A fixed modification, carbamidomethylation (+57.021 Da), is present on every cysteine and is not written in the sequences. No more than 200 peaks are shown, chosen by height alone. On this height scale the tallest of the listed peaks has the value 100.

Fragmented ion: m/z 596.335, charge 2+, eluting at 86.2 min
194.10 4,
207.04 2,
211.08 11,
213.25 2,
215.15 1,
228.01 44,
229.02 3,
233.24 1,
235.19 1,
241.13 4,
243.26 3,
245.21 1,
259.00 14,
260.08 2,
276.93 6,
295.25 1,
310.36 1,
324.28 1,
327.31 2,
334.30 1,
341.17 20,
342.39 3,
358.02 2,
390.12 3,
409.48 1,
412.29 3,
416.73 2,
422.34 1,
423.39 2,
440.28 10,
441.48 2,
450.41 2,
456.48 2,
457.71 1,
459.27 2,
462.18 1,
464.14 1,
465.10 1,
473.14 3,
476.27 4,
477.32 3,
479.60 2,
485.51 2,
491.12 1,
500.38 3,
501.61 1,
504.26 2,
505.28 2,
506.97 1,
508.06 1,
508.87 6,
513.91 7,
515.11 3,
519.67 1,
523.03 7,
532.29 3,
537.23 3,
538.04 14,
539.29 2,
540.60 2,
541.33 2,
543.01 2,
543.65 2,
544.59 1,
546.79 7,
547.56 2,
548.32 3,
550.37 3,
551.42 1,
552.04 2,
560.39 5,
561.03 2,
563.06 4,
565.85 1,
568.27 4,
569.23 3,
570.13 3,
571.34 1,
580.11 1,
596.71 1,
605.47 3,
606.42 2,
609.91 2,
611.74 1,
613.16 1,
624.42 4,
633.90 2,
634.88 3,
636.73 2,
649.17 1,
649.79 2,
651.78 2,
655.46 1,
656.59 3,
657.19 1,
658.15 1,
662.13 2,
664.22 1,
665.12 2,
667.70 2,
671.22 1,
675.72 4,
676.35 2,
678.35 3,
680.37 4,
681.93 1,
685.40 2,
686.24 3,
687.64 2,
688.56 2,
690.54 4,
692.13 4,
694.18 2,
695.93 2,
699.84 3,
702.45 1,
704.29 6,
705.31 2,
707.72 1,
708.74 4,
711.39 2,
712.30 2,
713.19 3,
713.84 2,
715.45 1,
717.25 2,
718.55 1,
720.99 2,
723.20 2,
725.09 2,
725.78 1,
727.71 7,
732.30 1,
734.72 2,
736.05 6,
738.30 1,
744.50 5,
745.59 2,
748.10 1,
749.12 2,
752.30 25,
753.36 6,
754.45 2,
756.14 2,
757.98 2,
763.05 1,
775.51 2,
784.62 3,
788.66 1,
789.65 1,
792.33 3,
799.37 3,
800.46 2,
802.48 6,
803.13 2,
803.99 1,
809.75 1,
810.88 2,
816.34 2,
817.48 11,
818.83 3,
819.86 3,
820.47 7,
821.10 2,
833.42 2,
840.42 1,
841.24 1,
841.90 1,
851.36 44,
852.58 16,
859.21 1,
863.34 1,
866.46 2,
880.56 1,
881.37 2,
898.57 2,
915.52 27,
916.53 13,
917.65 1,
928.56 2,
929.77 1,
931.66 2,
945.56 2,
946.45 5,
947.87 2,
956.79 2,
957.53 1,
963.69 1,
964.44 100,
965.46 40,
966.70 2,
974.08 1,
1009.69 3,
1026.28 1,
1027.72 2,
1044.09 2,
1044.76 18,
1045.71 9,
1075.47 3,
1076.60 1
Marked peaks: y3 = 390.12, y4 = 537.23, y6 = 752.30, y7 = 851.36, y8 = 964.44, b2 = 228.01, b3 = 341.17, b4 = 440.28, b5 = 568.27, b7 = 802.48, b8 = 915.52, y2-H2O = 259.00, y7-H2O = 833.42, y8-H2O = 946.45, y9-NH3 = 1075.47, b2-NH3 = 211.08, b5-H2O = 550.37, a4 = 412.29, b4 13C = 441.48, b5-H2O 13C = 551.42, y6 13C = 753.36, b8 13C = 916.53, y8 13C = 965.46, y9-NH3 13C = 1076.60
Likeliest peptide: VQIVKSFLEE
Est. probability: 99%
Modifications: none | Share of listed intensity explained: 46% | Bond coverage: 7 of 9 | Species: Schizosaccharomyces pombe | Precursor neutral mass: 1190.655 Da

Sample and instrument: The sample was taken from Schizosaccharomyces pombe OY26. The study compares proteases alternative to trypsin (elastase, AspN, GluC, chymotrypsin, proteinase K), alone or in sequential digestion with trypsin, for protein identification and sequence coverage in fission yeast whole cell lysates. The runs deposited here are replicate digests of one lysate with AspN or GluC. Sample details: strain: oy26; material: whole cell lysate; extract: in-gel digest with GluC. The protease here was Glu-C. MS instrument: LTQ Orbitrap Elite | fragmentation: CID. Fragments were measured at unit resolution, so match them within 0.5 m/z.